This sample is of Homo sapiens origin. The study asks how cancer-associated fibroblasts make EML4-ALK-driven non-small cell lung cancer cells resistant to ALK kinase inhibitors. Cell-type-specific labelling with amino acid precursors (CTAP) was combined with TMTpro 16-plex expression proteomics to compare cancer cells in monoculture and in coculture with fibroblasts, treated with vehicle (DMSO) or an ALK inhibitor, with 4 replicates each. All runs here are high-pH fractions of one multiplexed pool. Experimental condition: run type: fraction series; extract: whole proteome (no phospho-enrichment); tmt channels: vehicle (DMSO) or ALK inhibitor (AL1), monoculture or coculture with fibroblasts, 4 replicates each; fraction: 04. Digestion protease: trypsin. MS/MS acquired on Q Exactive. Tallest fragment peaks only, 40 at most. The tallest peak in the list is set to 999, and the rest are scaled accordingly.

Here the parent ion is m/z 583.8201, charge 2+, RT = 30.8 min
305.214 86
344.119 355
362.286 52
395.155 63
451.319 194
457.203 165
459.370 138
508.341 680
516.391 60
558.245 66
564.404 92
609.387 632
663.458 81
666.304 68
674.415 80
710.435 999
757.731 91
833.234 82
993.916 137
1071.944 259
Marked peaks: 451.319 (y1), 508.341 (y2), 609.387 (y3), 710.435 (y4), 344.119 (b3), 457.203 (b4), 558.245 (b5), 305.214 (whole tag)
Suggested sequence: DNNLTTGK(tmtpro)
Est. probability: 50%
Other contenders: DNNITTGK(tmtpro) 50%
These differ only by I and L, which have the same mass.